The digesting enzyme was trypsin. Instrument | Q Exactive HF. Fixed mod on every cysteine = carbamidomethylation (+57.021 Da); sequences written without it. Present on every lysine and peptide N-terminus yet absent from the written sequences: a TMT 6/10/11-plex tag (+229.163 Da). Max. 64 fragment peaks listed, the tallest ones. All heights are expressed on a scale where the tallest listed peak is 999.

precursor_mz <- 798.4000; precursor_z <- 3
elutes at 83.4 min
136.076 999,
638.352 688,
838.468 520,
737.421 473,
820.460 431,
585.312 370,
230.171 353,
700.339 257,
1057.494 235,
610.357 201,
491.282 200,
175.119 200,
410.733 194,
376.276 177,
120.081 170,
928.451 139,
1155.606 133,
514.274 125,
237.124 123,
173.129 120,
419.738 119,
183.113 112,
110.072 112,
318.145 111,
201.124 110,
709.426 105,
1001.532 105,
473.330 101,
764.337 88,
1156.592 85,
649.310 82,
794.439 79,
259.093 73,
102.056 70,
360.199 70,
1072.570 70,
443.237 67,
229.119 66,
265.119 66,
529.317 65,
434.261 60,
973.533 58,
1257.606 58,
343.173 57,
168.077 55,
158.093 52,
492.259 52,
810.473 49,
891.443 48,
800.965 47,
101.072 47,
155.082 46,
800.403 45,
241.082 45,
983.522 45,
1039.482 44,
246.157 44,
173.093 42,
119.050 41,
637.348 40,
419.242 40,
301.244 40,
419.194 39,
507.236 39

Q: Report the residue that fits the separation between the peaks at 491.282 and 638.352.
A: Between the peaks lies a gap of 147.070, matching phenylalanine (F), for which the residue mass is 147.068.

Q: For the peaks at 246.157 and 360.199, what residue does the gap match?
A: The two peaks differ by 114.042; this matches asparagine (N), residue mass 114.043.

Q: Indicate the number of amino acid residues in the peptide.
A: 20 residues.

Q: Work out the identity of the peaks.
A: y1+ at 175.119, y2+ at 246.157, y3+ at 360.199, y4+ at 507.236, y6+ at 649.310, y7+ at 764.337, b2+ at 434.261, b3+ at 491.282, b4+ at 638.352, b5+ at 737.421, b6+ at 838.468, b7+ at 1001.532, b8+ at 1072.570, y1-NH3+ at 158.093, y3-NH3+ at 343.173, y4-CH4SO+ at 443.237, y5-CH4SO+ at 514.274, y6-CH4SO+ at 585.312, y7-CH4SO+ at 700.339, y9-CH4SO+ at 928.451, y10-CH4SO+ at 1057.494, y12-CH4SO+ at 1257.606, b6-H2O+ at 820.460, b7-H2O+ at 983.522, b9-H2O+ at 1155.606, a4+ at 610.357, a5+ at 709.426, a6+ at 810.473, a7+ at 973.533, int. AT-H2O at 155.082, int. AT at 173.093, int. VT-CO at 173.129, int. VT-H2O at 183.113, int. VT at 201.124, int. VE at 229.119, int. TY-CO at 237.124, int. EE-H2O at 241.082, int. EE at 259.093, int. TY at 265.119, immonium E at 102.056, immonium F at 120.081, immonium Y at 136.076, intact tag at 230.171

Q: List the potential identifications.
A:
1. GFGFVTYATVEEVDAAM(ox)NAR, 99%

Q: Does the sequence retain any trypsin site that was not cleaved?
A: No missed cleavages.

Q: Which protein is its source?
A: Heterogeneous nuclear ribonucleoprotein A1 (Hnrnpa1, P49312), residues 56 to 75.